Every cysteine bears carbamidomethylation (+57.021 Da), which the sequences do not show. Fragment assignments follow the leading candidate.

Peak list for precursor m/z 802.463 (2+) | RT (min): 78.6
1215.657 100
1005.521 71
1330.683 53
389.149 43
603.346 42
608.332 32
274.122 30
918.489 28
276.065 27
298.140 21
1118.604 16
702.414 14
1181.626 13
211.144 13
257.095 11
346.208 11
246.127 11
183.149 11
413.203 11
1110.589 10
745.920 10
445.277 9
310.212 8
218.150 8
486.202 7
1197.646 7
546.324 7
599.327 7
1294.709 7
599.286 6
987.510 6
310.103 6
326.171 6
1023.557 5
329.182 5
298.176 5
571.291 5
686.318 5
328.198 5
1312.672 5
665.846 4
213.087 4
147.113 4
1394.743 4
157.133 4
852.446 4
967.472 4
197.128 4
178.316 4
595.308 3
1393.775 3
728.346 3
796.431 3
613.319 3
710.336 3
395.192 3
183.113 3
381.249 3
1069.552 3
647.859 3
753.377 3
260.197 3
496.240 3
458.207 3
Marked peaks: 1181.63 (y(12)), 211.14 (b(2)), 183.15 (a(2)), 1110.59 (y(11)), 745.92 (y(15)^2+), 310.21 (b(3)), 1294.71 (y(13)), 1023.56 (y(10)), 147.11 (y(1)), 1393.78 (y(14)), 796.43 (y(7)), 647.86 (y(13)^2+), 260.20 (y(2))
Top hit: IPVIASGGIHNLGDIK, 90%
Modifications: none | Elemental formula: C72H122N20O21 | Share of listed intensity explained: 12% | Bond coverage: 9 of 15
Apparently also in the isolation window: LCDPLSDTVGTVQAK (2+), giving 218.15 (y(2)), 274.12 (b(2)), 346.21 (y(3)), 389.15 (b(3)), 445.28 (y(4)), 486.20 (b(4)), 546.32 (y(5)), 599.29 (b(5)), 603.35 (y(6)), 686.32 (b(6)), 702.41 (y(7)), 918.49 (y(9)), 1005.52 (y(10)), 1118.60 (y(11)), 1215.66 (y(12)), 1330.68 (y(13))

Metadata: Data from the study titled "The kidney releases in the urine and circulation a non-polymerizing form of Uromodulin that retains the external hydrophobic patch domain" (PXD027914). The sample: organism: Homo sapiens; method: Orbitrap Fusion Lumos, trypsin digest, EThcD. The peptides come from proteins digested with trypsin. Fragmented by HCD.